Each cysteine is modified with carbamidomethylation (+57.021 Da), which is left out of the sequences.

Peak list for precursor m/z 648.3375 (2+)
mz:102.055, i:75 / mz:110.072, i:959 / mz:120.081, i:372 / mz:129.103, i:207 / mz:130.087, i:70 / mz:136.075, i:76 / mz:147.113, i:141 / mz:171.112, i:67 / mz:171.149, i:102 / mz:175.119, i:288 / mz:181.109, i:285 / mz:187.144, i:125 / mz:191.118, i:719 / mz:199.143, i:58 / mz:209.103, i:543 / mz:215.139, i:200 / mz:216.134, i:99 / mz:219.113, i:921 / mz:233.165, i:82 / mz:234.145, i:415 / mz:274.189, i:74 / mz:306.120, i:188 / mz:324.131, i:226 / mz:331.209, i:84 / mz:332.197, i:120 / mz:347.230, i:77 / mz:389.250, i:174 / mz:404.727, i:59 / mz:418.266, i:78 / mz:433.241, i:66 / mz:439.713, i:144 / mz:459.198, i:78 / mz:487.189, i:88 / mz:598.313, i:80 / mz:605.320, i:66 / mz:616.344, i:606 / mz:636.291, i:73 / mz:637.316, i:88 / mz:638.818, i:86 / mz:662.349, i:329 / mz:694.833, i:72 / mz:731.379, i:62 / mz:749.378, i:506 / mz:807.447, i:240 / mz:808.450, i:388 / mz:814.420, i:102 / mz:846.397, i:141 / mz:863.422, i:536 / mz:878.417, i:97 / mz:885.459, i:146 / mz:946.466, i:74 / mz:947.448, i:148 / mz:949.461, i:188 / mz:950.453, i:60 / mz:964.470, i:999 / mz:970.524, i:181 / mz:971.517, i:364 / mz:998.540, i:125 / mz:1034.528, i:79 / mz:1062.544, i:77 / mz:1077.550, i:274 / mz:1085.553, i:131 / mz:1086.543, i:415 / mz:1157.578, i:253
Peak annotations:
175.119: y1 +R
389.250: y3 +IT
605.320: y5 +TD
662.349: y6 +G
749.378: y7 +S
863.422: y8 +N
964.470: y9 +T
1077.550: y10 +I
219.113: b2 +AF
332.197: b3 +I
433.241: b4 +T
846.397: y8-NH3
946.466: y9-H2O
947.448: y9-NH3
191.118: a2
187.144: internal IT-CO
215.139: internal IT
120.081: imm F
Peptide call: AFITNSGTDITR
Posterior probability: 90%
Could also be: none
Modified residues: none
Formula: C55H90N16O20
Calculated mass: 1294.6517 Da
Precursor mass error: +6.7 ppm
Intensity explained: 43%
Backbone bonds with an ion: 8 of 11
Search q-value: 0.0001
Source protein: Acyl-CoA dehydrogenase (FRAAL3160, Q0RL01)
Residues: 156-167
Protein's organism: Frankia alni
Observed mass: 1294.660 Da
Order taken from the database: A1-F2, T8-D9, I10-T11

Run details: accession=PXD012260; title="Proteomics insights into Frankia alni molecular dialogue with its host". Organism(s): Frankia alni ACN14a. Sample details: strain: ACN14a. Digested with trypsin. The experiment used Q Exactive as its mass spectrometer.